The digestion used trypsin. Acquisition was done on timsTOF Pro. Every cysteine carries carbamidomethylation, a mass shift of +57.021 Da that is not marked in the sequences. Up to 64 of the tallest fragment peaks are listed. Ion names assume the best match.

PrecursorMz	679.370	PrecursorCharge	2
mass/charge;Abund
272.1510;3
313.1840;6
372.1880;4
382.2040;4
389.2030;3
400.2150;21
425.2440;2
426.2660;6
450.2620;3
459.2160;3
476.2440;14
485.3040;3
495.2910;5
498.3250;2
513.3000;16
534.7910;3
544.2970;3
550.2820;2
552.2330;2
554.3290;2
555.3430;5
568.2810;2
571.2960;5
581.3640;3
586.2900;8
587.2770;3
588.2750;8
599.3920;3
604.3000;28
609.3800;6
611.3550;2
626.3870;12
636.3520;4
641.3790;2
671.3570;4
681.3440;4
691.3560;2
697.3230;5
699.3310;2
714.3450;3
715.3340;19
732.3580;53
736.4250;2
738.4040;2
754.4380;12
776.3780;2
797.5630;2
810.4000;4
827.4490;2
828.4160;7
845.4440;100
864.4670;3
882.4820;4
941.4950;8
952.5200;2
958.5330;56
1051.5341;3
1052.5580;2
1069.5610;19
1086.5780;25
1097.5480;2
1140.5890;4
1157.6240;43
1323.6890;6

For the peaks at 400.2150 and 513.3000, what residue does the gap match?
The gap comes to 113.0850. The residue that fits is leucine or isoleucine (L/I), residue mass 113.0841.

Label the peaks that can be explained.
476.2440 y4 | 604.3000 y5 +Q | 732.3580 y6 +Q | 845.4440 y7 +L | 958.5330 y8 +I | 1086.5780 y9 +Q | 1157.6240 y10 +A | 400.2150 b4 | 513.3000 b5 +I | 626.3870 b6 +L | 754.4380 b7 +Q | 882.4820 b8 +Q | 372.1880 y3-NH3 | 459.2160 y4-NH3 | 586.2900 y5-H2O | 587.2770 y5-NH3 | 714.3450 y6-H2O | 715.3340 y6-NH3 | 827.4490 y7-H2O | 828.4160 y7-NH3 | 941.4950 y8-NH3 | 1069.5610 y9-NH3 | 534.7910 y9-H2O++ | 1140.5890 y10-NH3 | 382.2040 b4-H2O | 495.2910 b5-H2O | 736.4250 b7-H2O | 952.5200 b9-NH3 | 485.3040 a5 | 313.1840 int IAQ | 426.2660 int IAQI

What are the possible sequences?
#1 SIAQILQQSQNK, firm

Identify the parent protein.
Band 7 domain-containing protein (PDIGIT_LOCUS8175, A0A9W4UIV3), residues 351 to 362.